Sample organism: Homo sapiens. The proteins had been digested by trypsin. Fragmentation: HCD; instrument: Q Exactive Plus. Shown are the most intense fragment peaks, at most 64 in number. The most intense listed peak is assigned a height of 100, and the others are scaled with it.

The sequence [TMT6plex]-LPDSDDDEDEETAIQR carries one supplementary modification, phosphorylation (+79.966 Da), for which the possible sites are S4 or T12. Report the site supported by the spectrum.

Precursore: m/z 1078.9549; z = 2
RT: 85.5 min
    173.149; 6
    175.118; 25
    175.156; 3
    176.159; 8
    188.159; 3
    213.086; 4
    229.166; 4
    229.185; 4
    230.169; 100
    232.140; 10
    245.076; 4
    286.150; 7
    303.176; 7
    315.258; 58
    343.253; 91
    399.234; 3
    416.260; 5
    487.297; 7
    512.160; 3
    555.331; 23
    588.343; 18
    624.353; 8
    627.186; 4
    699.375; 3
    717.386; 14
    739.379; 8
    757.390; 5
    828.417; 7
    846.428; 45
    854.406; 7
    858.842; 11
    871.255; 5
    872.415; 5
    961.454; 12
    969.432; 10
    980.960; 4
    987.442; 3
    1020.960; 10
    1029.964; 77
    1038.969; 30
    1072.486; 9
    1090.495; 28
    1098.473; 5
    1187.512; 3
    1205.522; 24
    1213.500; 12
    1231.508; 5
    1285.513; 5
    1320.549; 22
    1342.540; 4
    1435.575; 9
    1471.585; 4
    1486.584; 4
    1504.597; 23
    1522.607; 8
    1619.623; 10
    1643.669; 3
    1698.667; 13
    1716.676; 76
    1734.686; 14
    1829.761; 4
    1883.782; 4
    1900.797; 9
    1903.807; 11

The site is S4: [TMT6plex]-LPDS[Phospho]DDDEDEETAIQR. The ion evidence from y(7) at 846.428, y(9) at 1090.495 and y(10) at 1205.522 matches a modified S4 and not a modification on T12.

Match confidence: very high
Fragment matches: {"175.118": "y(1)", "303.176": "y(2)", "416.260": "y(3)", "487.297": "y(4)", "588.343": "y(5)", "717.386": "y(6)", "846.428": "y(7)", "961.454": "y(8)", "1090.495": "y(9)", "1205.522": "y(10)", "1320.549": "y(11)", "1435.575": "y(12)", "343.253": "b(1)", "555.331": "b(3)", "286.150": "y(2)-NH3", "399.234": "y(3)-NH3", "699.375": "y(6)-H2O", "828.417": "y(7)-H2O", "1072.486": "y(9)-H2O", "1187.512": "y(10)-H2O", "1504.597": "y(13)-H3PO4", "1619.623": "y(14)-H3PO4", "1716.676": "y(15)-H3PO4", "858.842": "y(15)-H3PO4(2+)", "624.353": "b(4)-H3PO4", "739.379": "b(5)-H3PO4", "854.406": "b(6)-H3PO4", "969.432": "b(7)-H3PO4", "1098.473": "b(8)-H3PO4", "1213.500": "b(9)-H3PO4", "1342.540": "b(10)-H3PO4", "1471.585": "b(11)-H3PO4", "1643.669": "b(13)-H3PO4", "315.258": "a(1)", "1029.964": "p-H3PO4(2+)", "213.086": "internal PD", "245.076": "internal DE", "230.169": "cleaved tag"}